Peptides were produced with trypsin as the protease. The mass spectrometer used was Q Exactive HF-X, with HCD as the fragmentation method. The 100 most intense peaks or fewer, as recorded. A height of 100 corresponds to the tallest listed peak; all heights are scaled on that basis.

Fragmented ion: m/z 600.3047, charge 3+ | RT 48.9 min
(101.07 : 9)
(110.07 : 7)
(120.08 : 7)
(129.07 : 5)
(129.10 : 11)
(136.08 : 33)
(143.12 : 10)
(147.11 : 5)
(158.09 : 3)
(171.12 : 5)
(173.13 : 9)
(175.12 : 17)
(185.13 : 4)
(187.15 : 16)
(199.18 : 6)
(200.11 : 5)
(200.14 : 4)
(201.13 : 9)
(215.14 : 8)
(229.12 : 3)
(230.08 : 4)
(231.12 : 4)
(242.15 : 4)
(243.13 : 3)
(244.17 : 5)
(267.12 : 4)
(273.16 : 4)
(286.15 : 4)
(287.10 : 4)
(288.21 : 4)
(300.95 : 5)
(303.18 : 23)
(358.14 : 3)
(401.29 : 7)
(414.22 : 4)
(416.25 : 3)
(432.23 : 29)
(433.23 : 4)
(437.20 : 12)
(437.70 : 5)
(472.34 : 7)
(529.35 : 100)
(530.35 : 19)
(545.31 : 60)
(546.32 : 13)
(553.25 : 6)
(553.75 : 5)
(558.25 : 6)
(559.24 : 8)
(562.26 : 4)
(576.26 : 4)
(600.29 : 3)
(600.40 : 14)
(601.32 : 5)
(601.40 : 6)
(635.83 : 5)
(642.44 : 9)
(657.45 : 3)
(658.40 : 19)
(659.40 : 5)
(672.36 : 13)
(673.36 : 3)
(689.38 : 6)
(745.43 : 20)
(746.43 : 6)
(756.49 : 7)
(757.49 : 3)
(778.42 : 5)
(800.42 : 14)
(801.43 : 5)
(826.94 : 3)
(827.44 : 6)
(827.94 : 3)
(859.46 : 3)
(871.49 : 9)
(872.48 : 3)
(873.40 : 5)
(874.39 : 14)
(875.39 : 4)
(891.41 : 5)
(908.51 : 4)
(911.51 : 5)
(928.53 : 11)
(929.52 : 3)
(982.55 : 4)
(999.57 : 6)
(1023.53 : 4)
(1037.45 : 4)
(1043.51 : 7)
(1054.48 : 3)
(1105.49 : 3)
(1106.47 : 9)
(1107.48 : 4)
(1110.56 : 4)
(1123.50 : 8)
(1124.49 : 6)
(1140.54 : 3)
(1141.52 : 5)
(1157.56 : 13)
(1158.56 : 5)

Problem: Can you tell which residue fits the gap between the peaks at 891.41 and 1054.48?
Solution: The two peaks differ by 163.07; this matches tyrosine (Y), residue mass 163.06.

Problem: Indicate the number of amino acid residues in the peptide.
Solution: Number of residues: 14.

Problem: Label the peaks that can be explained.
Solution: 175.12 = y1 | 303.18 = y2 | 432.23 = y3 | 545.31 = y4 | 273.16 = y4++ | 658.40 = y5 | 745.43 = y6 | 1023.53 = y8 | 1110.56 = y9 | 576.26 = b4 | 891.41 = b7 | 1054.48 = b8 | 158.09 = y1-NH3 | 286.15 = y2-NH3 | 414.22 = y3-H2O | 558.25 = b4-H2O | 559.24 = b4-NH3 | 873.40 = b7-H2O | 874.39 = b7-NH3 | 437.20 = b7-H2O++ | 1037.45 = b8-NH3 | 1123.50 = b9-H2O | 1124.49 = b9-NH3 | 562.26 = b9-H2O++ | 101.07 = a1 | 173.13 = int. LS-CO | 201.13 = int. LS | 110.07 = H immonium | 120.08 = F immonium | 136.08 = Y immonium | 433.23 = y3 isotope | 437.70 = b7-H2O++ isotope | 546.32 = y4 isotope | 659.40 = y5 isotope | 746.43 = y6 isotope | 875.39 = b7-NH3 isotope

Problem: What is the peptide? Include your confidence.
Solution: QFYHLSDYSIIEQR
Probability correct: 99%
Probably mixed in: KTLEEAQAGDNIGALLR/3 at m/z 600.33, with 288.21 = y2 | 401.29 = y3 | 529.35 = y5 | 642.44 = y6 | 756.49 = y7 | 800.42 = b7 | 928.53 = y9 | 999.57 = y10 | 1043.51 = b10 | 1157.56 = b11